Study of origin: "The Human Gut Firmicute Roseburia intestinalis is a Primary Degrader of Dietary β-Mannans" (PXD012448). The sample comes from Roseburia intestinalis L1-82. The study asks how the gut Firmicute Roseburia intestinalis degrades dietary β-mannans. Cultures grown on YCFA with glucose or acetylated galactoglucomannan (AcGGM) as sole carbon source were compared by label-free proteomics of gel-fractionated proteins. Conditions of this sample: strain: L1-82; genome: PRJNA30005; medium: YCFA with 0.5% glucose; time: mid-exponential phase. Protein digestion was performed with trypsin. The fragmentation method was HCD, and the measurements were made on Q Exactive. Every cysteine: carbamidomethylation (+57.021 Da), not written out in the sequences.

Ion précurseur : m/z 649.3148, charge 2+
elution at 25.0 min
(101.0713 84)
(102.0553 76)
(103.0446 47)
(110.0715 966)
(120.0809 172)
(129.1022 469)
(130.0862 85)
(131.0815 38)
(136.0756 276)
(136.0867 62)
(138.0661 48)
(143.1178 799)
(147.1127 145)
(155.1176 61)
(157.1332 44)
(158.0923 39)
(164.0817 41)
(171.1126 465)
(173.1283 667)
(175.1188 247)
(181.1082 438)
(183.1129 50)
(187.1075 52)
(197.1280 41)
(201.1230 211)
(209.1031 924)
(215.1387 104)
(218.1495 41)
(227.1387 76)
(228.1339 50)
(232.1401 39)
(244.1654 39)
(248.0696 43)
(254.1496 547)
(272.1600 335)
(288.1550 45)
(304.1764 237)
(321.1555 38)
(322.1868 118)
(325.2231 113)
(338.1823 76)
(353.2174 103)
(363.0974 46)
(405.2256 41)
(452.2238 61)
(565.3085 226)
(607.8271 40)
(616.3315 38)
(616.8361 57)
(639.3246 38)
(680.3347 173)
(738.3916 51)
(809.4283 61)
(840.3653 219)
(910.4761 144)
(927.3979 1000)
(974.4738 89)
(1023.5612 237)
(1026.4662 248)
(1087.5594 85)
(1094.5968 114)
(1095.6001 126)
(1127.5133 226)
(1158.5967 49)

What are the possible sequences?
GITVSCDLNYR - 99%

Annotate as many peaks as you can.
927.3979 -> y7, 143.1178 -> a2, 173.1283 -> internal TV-CO, 254.1496 -> b3-H2O, 171.1126 -> b2, 272.1600 -> b3, 136.0756 -> imm Y, 1026.4662 -> y8, 175.1188 -> y1, 1127.5133 -> y9, 565.3085 -> y4, 840.3653 -> y6, 201.1230 -> internal TV, 680.3347 -> y5, 215.1387 -> internal IT, 353.2174 -> b4-H2O, 338.1823 -> y2, 452.2238 -> y3, 187.1075 -> internal VS, 183.1129 -> internal TV-H2O, 228.1339 -> internal LN, 363.0974 -> internal SCD, 288.1550 -> internal TVS, 248.0696 -> internal SC, 197.1280 -> internal IT-H2O, 158.0923 -> y1-NH3, 244.1654 -> a3, 321.1555 -> y2-NH3